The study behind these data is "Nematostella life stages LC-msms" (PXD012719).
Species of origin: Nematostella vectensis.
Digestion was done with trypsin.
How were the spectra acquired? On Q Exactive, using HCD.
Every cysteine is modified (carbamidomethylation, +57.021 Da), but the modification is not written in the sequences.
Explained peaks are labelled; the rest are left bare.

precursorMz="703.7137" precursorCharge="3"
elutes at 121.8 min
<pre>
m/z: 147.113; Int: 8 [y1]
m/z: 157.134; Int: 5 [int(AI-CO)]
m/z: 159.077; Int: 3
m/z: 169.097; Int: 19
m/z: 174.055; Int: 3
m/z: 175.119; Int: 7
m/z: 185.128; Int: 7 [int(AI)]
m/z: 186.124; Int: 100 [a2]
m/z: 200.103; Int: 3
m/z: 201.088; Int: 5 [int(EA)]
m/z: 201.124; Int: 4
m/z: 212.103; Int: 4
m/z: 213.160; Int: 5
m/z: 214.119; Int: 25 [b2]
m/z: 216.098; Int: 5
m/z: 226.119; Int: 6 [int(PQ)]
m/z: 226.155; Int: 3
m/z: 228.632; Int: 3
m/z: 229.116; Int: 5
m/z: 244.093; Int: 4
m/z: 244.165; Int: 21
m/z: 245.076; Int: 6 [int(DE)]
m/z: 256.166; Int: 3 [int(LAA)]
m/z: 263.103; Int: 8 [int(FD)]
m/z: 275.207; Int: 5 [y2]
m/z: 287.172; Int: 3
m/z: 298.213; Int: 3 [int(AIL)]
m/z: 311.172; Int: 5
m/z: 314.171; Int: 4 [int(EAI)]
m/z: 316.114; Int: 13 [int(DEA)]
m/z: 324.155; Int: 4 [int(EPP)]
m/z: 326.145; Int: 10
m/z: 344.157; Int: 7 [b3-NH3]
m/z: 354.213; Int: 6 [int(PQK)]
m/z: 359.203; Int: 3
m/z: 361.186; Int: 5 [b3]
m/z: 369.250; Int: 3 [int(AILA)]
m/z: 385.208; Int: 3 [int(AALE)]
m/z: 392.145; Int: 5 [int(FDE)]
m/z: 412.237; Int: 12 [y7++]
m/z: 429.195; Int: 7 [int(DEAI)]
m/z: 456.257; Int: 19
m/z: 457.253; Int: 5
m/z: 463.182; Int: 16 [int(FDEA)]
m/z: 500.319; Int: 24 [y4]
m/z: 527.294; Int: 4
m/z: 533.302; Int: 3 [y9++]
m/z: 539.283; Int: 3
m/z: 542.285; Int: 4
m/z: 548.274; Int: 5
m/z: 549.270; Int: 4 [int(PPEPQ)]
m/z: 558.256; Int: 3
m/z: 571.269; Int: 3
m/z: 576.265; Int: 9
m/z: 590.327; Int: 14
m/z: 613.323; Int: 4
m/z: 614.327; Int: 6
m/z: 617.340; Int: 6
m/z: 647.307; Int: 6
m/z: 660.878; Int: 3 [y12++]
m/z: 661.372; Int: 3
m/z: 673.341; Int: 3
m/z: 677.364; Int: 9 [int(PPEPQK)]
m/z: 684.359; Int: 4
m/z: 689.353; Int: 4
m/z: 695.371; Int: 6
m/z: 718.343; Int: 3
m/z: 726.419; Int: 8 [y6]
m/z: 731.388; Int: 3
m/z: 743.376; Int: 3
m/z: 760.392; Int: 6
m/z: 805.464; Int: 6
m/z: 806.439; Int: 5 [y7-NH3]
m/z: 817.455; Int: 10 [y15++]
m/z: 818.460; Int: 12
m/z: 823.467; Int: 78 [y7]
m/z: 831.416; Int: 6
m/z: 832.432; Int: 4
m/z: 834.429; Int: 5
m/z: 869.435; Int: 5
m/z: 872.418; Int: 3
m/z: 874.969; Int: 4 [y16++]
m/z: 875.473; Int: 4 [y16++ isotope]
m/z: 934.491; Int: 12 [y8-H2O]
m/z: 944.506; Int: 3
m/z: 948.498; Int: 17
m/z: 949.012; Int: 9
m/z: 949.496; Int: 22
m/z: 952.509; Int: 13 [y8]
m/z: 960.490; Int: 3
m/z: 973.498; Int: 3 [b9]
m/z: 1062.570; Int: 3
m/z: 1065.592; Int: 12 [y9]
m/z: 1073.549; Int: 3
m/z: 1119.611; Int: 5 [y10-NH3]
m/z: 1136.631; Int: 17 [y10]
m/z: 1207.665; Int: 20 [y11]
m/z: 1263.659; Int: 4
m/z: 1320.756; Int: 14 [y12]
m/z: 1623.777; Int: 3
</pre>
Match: NVFDEAILAALEPPEPQKK (99%)
Formula: C96H153N23O30
Theoretical neutral mass: 2108.1154 Da
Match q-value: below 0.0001
Protein's organism: Nematostella vectensis
Measured neutral mass: 2108.119 Da
Order not shown by the fragments: N1-V2, E5-I7, P14-E15, P16-Q17